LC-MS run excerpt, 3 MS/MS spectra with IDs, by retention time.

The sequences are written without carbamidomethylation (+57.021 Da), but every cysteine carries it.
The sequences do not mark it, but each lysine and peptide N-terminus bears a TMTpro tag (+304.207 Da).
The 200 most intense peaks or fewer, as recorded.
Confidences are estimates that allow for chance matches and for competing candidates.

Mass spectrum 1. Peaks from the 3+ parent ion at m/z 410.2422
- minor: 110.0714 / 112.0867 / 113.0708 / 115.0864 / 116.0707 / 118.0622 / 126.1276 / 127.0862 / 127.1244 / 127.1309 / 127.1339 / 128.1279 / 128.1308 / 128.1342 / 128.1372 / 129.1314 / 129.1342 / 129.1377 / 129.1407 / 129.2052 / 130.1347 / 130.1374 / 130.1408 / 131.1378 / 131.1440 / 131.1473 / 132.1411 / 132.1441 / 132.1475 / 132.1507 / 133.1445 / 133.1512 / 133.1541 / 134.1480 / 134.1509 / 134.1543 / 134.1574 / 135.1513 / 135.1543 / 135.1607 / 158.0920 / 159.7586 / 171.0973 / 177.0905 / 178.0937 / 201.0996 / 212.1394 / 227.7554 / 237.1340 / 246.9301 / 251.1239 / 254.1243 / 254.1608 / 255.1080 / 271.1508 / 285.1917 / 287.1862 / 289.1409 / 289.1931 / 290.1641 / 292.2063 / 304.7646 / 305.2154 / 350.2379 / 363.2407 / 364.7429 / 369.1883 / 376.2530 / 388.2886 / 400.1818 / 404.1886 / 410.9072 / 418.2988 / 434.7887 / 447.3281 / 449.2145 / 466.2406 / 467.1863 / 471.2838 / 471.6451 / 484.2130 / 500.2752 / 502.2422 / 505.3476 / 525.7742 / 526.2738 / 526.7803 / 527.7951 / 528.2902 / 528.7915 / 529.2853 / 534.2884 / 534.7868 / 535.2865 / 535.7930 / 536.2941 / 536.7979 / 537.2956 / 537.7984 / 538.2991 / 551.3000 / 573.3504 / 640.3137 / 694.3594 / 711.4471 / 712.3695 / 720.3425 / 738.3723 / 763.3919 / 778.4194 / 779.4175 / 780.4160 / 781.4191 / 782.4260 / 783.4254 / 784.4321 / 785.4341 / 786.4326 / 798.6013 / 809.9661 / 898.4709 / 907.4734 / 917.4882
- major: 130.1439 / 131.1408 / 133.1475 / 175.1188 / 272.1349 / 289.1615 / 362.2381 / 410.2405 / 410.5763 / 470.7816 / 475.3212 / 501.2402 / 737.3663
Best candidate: GLPRPDNR
Est. probability: 0.99
Intensity explained: 70%; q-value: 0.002; Residues the ladder does not order: P3-R4
Ion assignments:
immonium R-NH3: 112.0867
reporter: 126.1276
reporter: 127.1244
reporter: 127.1309
reporter: 127.1339
reporter: 128.1279
reporter: 128.1308
reporter: 128.1342
reporter: 128.1372
reporter: 129.1314
reporter: 129.1342
reporter: 129.1377
reporter: 129.1407
reporter: 130.1347
reporter: 130.1374
reporter: 130.1408
reporter: 130.1439
reporter: 131.1378
reporter: 131.1408
reporter: 131.1440
reporter: 131.1473
reporter: 132.1411
reporter: 132.1441
reporter: 132.1475
reporter: 132.1507
reporter: 133.1445
reporter: 133.1475
reporter: 133.1512
reporter: 133.1541
reporter: 134.1480
reporter: 134.1509
reporter: 134.1543
reporter: 134.1574
reporter: 135.1513
reporter: 135.1543
reporter: 135.1607
y1-NH3: 158.0920
y1: 175.1188
y4²⁺: 251.1239
int. PR: 254.1608
y2-H2O: 271.1508
y2-NH3: 272.1349
y2: 289.1615
y2 13C: 290.1641
whole tag: 305.2154
b1: 362.2381
b1 13C: 363.2407
b4²⁺: 364.7429
y6-NH3²⁺: 369.1883
y3: 404.1886
precursor³⁺: 410.2405
precursor³⁺ 13C: 410.5763
precursor³⁺ 13C2: 410.9072
a2: 447.3281
int. PRPD: 466.2406
b6²⁺: 470.7816
b6²⁺ 13C: 471.2838
b2: 475.3212
y4-NH3: 484.2130
y4: 501.2402
y4 13C: 502.2422
b7²⁺: 527.7951
y5-NH3: 640.3137
b4-NH3: 711.4471
y6-NH3: 737.3663
y6-NH3 13C: 738.3723

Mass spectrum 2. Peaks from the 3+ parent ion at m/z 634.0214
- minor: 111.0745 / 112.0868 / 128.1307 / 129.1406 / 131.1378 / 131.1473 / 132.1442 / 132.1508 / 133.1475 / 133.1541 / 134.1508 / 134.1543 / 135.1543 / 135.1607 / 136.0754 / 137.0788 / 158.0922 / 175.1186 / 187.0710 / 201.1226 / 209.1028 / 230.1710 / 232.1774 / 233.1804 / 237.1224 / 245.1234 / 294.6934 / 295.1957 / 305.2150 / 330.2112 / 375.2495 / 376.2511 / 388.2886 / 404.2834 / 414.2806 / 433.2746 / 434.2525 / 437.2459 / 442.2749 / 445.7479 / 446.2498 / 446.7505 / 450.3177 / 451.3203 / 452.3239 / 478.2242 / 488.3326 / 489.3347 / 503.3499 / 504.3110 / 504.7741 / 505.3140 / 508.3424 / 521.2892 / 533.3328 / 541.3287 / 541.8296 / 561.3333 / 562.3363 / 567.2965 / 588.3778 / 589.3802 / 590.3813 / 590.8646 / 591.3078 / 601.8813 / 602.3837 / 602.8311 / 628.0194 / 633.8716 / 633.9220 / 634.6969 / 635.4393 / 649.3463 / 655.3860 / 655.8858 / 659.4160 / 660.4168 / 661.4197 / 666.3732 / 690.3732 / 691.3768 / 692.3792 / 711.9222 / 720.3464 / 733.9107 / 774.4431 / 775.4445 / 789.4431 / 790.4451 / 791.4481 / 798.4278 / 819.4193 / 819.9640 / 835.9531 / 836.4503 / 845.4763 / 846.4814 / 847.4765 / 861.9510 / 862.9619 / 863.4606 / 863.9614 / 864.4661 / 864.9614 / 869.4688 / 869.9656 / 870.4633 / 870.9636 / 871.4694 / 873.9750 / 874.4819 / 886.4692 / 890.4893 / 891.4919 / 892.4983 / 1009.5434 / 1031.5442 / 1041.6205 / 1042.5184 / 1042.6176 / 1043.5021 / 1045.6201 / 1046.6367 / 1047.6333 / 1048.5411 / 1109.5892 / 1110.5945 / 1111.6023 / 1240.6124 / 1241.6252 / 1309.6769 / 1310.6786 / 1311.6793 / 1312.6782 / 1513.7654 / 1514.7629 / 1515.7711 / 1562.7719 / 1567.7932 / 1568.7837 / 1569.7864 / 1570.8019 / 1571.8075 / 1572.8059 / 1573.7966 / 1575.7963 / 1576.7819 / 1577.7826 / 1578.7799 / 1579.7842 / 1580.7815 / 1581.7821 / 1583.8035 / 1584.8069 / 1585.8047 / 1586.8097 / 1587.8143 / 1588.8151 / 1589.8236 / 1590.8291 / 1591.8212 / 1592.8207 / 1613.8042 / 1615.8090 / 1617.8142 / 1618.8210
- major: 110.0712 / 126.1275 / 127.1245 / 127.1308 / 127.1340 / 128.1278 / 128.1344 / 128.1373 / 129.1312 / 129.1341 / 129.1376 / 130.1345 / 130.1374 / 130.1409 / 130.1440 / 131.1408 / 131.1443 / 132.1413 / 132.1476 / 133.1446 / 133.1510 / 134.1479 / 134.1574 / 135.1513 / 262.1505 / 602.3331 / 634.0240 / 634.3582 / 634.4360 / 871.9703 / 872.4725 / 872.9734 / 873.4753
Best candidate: ESQKVELSESR
Est. probability: 0.90
Intensity explained: 59%; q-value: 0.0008; Residues the ladder does not order: S8-E9
Ion assignments:
immonium R-NH3: 112.0868
reporter: 126.1275
reporter: 127.1245
reporter: 127.1308
reporter: 127.1340
reporter: 128.1278
reporter: 128.1307
reporter: 128.1344
reporter: 128.1373
reporter: 129.1312
reporter: 129.1341
reporter: 129.1376
reporter: 129.1406
reporter: 130.1345
reporter: 130.1374
reporter: 130.1409
reporter: 130.1440
reporter: 131.1378
reporter: 131.1408
reporter: 131.1443
reporter: 131.1473
reporter: 132.1413
reporter: 132.1442
reporter: 132.1476
reporter: 132.1508
reporter: 133.1446
reporter: 133.1475
reporter: 133.1510
reporter: 133.1541
reporter: 134.1479
reporter: 134.1508
reporter: 134.1543
reporter: 134.1574
reporter: 135.1513
reporter: 135.1543
reporter: 135.1607
y1-NH3: 158.0922
y1: 175.1186
y2-NH3: 245.1234
y2: 262.1505
whole tag: 305.2150
b1: 434.2525
y4: 478.2242
b2: 521.2892
b4²⁺: 541.3287
b4²⁺ 13C: 541.8296
b5²⁺: 590.8646
y5: 591.3078
precursor-H2O³⁺: 628.0194
precursor³⁺: 634.0240
precursor³⁺ 13C: 634.3582
precursor³⁺ 13C2: 634.6969
b3: 649.3463
b6²⁺: 655.3860
b6²⁺ 13C: 655.8858
b7²⁺: 711.9222
y6: 720.3464
y10²⁺: 733.9107
y7: 819.4193
b9²⁺: 819.9640

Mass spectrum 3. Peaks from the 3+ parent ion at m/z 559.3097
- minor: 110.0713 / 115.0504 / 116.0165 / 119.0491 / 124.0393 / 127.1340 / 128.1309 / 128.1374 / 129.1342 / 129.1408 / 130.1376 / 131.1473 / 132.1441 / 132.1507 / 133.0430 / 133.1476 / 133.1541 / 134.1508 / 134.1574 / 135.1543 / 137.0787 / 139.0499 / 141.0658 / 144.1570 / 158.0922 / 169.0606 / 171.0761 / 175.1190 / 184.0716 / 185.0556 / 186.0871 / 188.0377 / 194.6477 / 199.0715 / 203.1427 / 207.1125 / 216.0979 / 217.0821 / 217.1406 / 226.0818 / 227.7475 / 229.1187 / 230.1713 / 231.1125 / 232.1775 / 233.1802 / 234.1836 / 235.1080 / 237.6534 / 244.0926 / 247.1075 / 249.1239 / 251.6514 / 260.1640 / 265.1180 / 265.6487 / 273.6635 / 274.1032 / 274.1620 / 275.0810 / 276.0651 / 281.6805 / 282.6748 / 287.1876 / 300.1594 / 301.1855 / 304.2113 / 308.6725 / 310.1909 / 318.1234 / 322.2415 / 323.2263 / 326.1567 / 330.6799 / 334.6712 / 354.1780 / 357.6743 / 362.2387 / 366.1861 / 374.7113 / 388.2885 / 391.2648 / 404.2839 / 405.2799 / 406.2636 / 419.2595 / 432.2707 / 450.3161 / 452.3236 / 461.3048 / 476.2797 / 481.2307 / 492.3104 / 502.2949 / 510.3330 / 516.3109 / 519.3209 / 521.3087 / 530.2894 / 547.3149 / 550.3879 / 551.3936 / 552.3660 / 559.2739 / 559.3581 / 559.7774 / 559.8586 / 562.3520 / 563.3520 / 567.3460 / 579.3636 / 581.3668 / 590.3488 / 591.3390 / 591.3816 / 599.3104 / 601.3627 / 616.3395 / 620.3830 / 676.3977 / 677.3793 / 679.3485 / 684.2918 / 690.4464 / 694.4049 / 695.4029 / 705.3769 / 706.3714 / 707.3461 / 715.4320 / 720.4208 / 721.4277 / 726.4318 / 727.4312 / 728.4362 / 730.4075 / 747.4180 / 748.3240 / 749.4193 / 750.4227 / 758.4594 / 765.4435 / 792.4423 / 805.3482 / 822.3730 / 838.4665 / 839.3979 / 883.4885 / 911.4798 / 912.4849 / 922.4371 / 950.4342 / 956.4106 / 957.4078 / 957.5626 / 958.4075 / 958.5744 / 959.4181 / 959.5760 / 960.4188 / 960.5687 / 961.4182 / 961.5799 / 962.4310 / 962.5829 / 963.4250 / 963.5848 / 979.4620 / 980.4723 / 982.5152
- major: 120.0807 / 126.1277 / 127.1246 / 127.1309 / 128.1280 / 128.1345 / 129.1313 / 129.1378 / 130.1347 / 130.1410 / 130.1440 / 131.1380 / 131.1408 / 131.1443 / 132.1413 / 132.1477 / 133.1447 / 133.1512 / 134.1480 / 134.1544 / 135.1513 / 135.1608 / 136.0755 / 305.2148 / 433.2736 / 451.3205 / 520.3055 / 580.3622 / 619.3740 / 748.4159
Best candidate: GGTVEYANEK
Est. probability: 0.99
Intensity explained: 75%; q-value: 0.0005; Residues the ladder does not order: none
Ion assignments:
reporter: 126.1277
reporter: 127.1246
reporter: 127.1309
reporter: 127.1340
reporter: 128.1280
reporter: 128.1309
reporter: 128.1345
reporter: 128.1374
reporter: 129.1313
reporter: 129.1342
reporter: 129.1378
reporter: 129.1408
reporter: 130.1347
reporter: 130.1376
reporter: 130.1410
reporter: 130.1440
reporter: 131.1380
reporter: 131.1408
reporter: 131.1443
reporter: 131.1473
reporter: 132.1413
reporter: 132.1441
reporter: 132.1477
reporter: 132.1507
reporter: 133.1447
reporter: 133.1476
reporter: 133.1512
reporter: 133.1541
reporter: 134.1480
reporter: 134.1508
reporter: 134.1544
reporter: 134.1574
reporter: 135.1513
reporter: 135.1543
reporter: 135.1608
immonium Y: 136.0755
immonium Y 13C: 137.0787
int. AN-CO: 158.0922
int. AN: 186.0871
int. YA-CO: 207.1125
int. NE-CO: 216.0979
int. NE-H2O: 226.0818
int. VE: 229.1187
int. YA: 235.1080
int. NE: 244.0926
y2-H2O²⁺: 281.6805
whole tag: 305.2148
b1: 362.2387
y4-NH3²⁺: 374.7113
a2: 391.2648
b2: 419.2595
y1: 451.3205
y1 13C: 452.3236
a3: 492.3104
b3-H2O: 502.2949
b3: 520.3055
b3 13C: 521.3087
y2-H2O: 562.3520
y2-H2O 13C: 563.3520
y2: 580.3622
y2 13C: 581.3668
a4: 591.3816
b4-H2O: 601.3627
b4: 619.3740
b4 13C: 620.3830
y3-H2O: 676.3977
y3-NH3: 677.3793
y3: 694.4049
y3 13C: 695.4029
a5: 720.4208
a5 13C: 721.4277
b5-H2O: 730.4075
b5: 748.4159
b5 13C: 749.4193
b5 13C2: 750.4227
y4: 765.4435
precursor²⁺: 838.4665
a6: 883.4885
b6: 911.4798
b6 13C: 912.4849
b7: 982.5152

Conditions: The sample comes from Homo sapiens. The sample: material: cells. Digestion: trypsin. Fragmentation = HCD.